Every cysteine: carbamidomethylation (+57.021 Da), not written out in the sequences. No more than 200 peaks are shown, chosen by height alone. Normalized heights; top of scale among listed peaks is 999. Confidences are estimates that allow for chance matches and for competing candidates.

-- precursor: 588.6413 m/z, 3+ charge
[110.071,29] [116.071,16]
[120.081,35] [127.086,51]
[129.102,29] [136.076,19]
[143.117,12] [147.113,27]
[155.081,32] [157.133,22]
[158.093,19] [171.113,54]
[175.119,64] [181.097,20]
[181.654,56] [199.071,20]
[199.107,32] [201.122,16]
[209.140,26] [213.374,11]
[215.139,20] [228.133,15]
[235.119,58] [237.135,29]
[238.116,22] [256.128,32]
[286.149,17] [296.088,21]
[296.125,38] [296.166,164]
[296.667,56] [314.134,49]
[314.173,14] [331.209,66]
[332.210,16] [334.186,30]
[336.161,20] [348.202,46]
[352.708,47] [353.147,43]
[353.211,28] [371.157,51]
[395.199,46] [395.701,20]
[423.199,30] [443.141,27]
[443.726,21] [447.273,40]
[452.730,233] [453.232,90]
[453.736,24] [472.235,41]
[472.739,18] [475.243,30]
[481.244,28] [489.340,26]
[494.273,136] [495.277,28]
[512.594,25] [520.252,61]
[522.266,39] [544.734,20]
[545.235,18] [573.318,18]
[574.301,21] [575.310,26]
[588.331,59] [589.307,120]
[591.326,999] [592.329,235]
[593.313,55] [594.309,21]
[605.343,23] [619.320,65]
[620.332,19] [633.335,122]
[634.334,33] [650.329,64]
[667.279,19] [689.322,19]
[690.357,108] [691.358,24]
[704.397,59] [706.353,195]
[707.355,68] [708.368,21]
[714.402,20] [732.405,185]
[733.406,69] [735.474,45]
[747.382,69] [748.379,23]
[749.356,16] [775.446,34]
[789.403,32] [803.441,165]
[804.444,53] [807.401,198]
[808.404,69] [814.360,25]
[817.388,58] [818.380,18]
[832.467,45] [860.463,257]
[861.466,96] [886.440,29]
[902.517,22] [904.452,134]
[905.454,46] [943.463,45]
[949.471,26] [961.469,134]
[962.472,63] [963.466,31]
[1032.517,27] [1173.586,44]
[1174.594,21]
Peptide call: IPHVGEVAGPTDPYGVR 99%
Modifications: none; Calculated mass: 1762.9002 Da; Intensity explained: 77%; Cleavages seen: 12 of 16; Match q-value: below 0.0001; Protein: ESX-5 secretion system protein EccC5 (eccC5, P9WNA5); Protein positions: 920-936; Taxon: Mycobacterium tuberculosis
Peaks accounted for: 175.119 -> y1 | 331.209 -> y3 | 494.273 -> y4 | 591.326 -> y5 | 296.166 -> y5(2+) | 706.353 -> y6 | 807.401 -> y7 | 904.452 -> y8 | 452.730 -> y8(2+) | 961.469 -> y9 | 481.244 -> y9(2+) | 1032.517 -> y10 | 348.202 -> b3 | 447.273 -> b4 | 633.335 -> b6 | 732.405 -> b7 | 803.441 -> b8 | 860.463 -> b9 | 1173.586 -> b12 | 158.093 -> y1-NH3 | 574.301 -> y5-NH3 | 689.322 -> y6-NH3 | 395.199 -> y7-H2O(2+) | 886.440 -> y8-H2O | 443.726 -> y8-H2O(2+) | 943.463 -> y9-H2O | 472.235 -> y9-H2O(2+) | 605.343 -> a6 | 775.446 -> a8 | 832.467 -> a9 | 127.086 -> int. GP-CO | 143.117 -> int. VA-CO | 155.081 -> int. GP | 171.113 -> int. VA | 181.097 -> int. PT-H2O | 199.107 -> int. PT | 209.140 -> int. HV-CO | 228.133 -> int. VAG | 235.119 -> int. PH | 237.135 -> int. HV | 238.116 -> int. GPT-H2O | 256.128 -> int. GPT | 296.125 -> int. PTD-H2O | 314.134 -> int. PTD | 334.186 -> int. PHV | 371.157 -> int. GPTD | 423.199 -> int. HVGE | 520.252 -> int. PHVGE | 619.320 -> int. PHVGEV | 110.071 -> immonium H | 136.076 -> immonium Y | 296.667 -> y5(2+) M+1 | 332.210 -> y3 M+1 | 395.701 -> y7-H2O(2+) M+1 | 453.232 -> y8(2+) M+1 | 453.736 -> y8(2+) M+2 | 472.739 -> y9-H2O(2+) M+1 | 495.277 -> y4 M+1 | 592.329 -> y5 M+1 | 634.334 -> b6 M+1 | 707.355 -> y6 M+1 | 733.406 -> b7 M+1 | 804.444 -> b8 M+1 | 808.404 -> y7 M+1 | 861.466 -> b9 M+1 | 905.454 -> y8 M+1 | 962.472 -> y9 M+1 | 1174.594 -> b12 M+1

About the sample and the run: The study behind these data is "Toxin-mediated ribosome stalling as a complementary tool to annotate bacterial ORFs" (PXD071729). Taxonomy: Mycobacterium tuberculosis H37Rv. Enzyme used for proteolysis: trypsin. The measurements were made on Orbitrap Eclipse.